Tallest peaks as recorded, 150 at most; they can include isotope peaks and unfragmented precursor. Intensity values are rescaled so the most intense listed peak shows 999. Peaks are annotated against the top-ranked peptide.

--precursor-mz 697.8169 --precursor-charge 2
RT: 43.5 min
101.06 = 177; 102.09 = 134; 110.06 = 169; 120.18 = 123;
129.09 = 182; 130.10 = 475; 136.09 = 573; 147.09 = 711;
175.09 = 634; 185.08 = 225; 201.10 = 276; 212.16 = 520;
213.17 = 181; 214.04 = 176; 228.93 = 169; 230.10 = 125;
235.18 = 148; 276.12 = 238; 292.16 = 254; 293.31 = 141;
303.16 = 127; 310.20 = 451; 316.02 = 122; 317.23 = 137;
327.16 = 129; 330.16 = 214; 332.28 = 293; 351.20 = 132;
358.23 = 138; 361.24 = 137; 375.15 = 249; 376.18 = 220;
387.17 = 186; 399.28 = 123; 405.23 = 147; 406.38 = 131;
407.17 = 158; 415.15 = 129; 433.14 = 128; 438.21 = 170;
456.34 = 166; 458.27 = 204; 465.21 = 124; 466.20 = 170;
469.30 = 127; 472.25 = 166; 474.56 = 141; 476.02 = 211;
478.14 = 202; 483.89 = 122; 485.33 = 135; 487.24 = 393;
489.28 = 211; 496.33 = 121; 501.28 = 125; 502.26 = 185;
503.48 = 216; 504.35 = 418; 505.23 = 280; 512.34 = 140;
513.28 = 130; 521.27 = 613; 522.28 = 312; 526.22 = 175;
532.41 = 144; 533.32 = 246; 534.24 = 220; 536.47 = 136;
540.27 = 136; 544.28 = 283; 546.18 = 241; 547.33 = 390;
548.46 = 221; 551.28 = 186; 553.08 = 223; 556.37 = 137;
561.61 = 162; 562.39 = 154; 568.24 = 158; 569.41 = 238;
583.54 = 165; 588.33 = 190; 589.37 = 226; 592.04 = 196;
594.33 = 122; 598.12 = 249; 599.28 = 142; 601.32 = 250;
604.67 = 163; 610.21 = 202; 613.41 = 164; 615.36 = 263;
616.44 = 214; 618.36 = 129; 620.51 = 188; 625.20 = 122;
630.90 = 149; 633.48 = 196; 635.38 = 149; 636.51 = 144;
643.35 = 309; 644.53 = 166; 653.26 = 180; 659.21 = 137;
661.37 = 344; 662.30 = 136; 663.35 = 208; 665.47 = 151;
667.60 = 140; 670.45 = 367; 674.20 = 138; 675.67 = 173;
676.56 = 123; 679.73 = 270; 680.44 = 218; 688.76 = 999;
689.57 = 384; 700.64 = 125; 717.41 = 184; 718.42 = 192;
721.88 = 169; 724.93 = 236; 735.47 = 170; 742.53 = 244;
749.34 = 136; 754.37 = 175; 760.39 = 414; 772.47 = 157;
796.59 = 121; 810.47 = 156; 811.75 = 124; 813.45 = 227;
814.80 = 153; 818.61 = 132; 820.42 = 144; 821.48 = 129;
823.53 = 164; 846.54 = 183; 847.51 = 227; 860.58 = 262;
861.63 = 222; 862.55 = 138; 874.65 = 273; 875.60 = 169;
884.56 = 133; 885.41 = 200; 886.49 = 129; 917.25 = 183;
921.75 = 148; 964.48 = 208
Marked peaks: 688.76 (p-H2O 2+), 147.09 (y1), 521.27 (y4), 136.09 (imm. Y), 130.10 (y1-NH3), 310.20 (y2), 760.39 (b7), 487.24 (b4-H2O), 661.37 (b6), 643.35 (b6-H2O), 544.28 (b5-H2O), 505.23 (b4), 292.16 (y2-H2O), 330.16 (a3), 129.09 (y1-H2O), 644.53 (b6-H2O isotope), 635.38 (y5), 358.23 (b3), 662.30 (b6 isotope)
What it could be:
#1 EVEM(+15.99)GVVNPNYQ (near certain, 99%)
PTMs: oxidation on M4; Elemental formula: C59H91N15O22S; From protein: Multi-pass transmembrane protein (TGME49_219270, A0A125YRY4); Observed mass: 1393.619 Da; Stretches of unproven order: E1-E3, G5-V6, P9-N10

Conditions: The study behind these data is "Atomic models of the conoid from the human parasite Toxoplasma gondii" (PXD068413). In terms of species, the sample is from Toxoplasma gondii. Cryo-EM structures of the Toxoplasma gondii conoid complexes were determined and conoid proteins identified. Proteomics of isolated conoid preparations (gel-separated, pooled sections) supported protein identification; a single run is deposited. The peptides result from digestion with trypsin. The measurements were made on Orbitrap Eclipse. Fragment tolerance: 0.5 m/z.